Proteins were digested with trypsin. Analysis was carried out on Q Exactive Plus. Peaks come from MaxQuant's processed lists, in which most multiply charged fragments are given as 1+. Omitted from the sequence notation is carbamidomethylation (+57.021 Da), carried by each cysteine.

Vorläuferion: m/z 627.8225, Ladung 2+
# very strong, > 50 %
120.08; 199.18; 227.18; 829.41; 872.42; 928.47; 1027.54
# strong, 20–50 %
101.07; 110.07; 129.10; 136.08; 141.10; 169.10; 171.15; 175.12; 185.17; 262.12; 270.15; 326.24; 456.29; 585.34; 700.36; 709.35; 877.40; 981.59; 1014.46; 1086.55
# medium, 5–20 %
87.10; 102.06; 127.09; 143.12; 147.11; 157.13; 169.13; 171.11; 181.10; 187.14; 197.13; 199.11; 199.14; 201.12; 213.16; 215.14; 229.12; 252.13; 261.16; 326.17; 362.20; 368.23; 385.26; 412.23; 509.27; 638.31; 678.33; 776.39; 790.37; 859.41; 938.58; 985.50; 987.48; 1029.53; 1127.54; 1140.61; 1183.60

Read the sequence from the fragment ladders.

With a charge of 2+, the precursor at m/z 627.8225 amounts to 1253.630 Da as a neutral molecule.

y-ion ladder, read starting at the C-terminus, from H2O plus a proton (19.018):
y1 147.11: +128.09 = K
y2 261.16: +114.05 = N
y3 362.20: +101.04 = T
y4 509.27: +147.07 = F
y5 638.31: +129.04 = E
y6 709.35: +71.04 = A
y7 872.42: +163.07 = Y
y8 985.50: +113.08 = L/I
y9 1086.55: +101.05 = T
y10 1183.60: +97.05 = P
From the last y ion to the whole peptide (MH+): 71.04 = A

The b series is read from the N-terminus and starts from a proton (1.007):
b2 169.10: +168.09 = a gap that fits A + P (order open)
b3 270.15: +101.05 = T

The spectrum matches APTLYAEFTNK, whose calculated mass is 1253.629 Da. The masses do not tell L from I, so that choice is not read from the ladders.

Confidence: secure, 99%
Fragment ions: 147.11 = y1+ | 261.16 = y2+ | 362.20 = y3+ | 509.27 = y4+ | 638.31 = y5+ | 709.35 = y6+ | 872.42 = y7+ | 985.50 = y8+ | 1086.55 = y9+ | 1183.60 = y10+ | 169.10 = b2+ | 270.15 = b3+ | 129.10 = y1-H2O+ | 252.13 = b3-H2O+ | 141.10 = a2+ | 102.06 = imm. E | 120.08 = imm. F | 136.08 = imm. Y